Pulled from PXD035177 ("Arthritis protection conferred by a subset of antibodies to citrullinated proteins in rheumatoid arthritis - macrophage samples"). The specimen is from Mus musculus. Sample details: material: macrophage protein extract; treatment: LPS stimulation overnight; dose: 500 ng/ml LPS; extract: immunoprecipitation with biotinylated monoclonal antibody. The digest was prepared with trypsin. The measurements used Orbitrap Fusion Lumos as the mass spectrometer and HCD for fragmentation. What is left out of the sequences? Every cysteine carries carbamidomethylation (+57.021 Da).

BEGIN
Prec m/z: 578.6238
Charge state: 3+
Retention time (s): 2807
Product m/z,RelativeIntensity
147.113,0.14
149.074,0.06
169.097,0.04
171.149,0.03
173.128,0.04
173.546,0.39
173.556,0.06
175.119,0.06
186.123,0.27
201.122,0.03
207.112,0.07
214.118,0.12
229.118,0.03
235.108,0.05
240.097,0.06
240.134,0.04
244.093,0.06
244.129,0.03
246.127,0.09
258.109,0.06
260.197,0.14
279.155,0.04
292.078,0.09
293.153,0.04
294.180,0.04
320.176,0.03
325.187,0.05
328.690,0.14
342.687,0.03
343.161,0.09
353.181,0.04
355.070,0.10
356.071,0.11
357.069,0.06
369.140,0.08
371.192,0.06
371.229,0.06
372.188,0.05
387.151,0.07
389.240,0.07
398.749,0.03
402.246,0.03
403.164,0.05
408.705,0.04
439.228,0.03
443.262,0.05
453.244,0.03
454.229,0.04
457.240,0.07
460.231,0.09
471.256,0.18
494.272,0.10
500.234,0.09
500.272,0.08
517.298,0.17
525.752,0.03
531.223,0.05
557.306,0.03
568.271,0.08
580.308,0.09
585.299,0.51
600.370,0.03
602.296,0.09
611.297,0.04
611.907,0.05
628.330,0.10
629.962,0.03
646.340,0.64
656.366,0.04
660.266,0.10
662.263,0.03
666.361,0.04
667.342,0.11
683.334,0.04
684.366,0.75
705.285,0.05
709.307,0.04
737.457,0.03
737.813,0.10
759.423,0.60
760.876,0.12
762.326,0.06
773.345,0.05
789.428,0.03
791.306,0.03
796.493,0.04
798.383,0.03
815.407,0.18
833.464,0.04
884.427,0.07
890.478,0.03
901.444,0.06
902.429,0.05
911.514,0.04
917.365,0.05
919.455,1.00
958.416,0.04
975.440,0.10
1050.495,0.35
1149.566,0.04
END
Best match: NVKDQVMCIEQEIK - 0.99
PTMs: only the fixed ones
Elemental formula: C72H124N20O25S2
Precursor mass error: +0.4 ppm
Matched intensity: 71%
Backbone bonds with an ion: 11 of 13
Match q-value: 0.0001
Protein's organism: Mus musculus
Measured neutral mass: 1732.850 Da
Identified fragments: y1 = 147.113 | a2 = 186.123 | b2 = 214.118 | internal EQ-H2O = 240.097 | internal DQ = 244.093 | internal KD = 244.129 | internal EQ = 258.109 | y2 = 260.197 | internal MC = 292.078 | b5²⁺ = 293.153 | b3-NH3 = 325.187 | b6²⁺ = 342.687 | internal DQV = 343.161 | internal IEQ-H2O = 353.181 | internal EQE-H2O = 369.140 | internal IEQ = 371.192 | y3-H2O = 371.229 | internal KDQ = 372.188 | internal EQE = 387.151 | y3 = 389.240 | internal CIE = 403.164 | b4-H2O = 439.228 | b4 = 457.240 | y7²⁺ = 460.231 | internal VKDQ = 471.256 | internal IEQE = 500.234 | y4-NH3 = 500.272 | y4 = 517.298 | y8²⁺ = 525.752 | internal CIEQ = 531.223 | a5 = 557.306 | b5-NH3 = 568.271 | b5 = 585.299 | y5-H2O = 628.330 | y5 = 646.340 | b6-H2O = 666.361 | b6-NH3 = 667.342 | b6 = 684.366 | y6 = 759.423 | y12²⁺ = 760.876 | b7-NH3 = 798.383 | b7 = 815.407 | y7-H2O = 901.444 | y7-NH3 = 902.429 | y7 = 919.455 | b8-NH3 = 958.416 | b8 = 975.440 | y8 = 1050.495 | y9 = 1149.566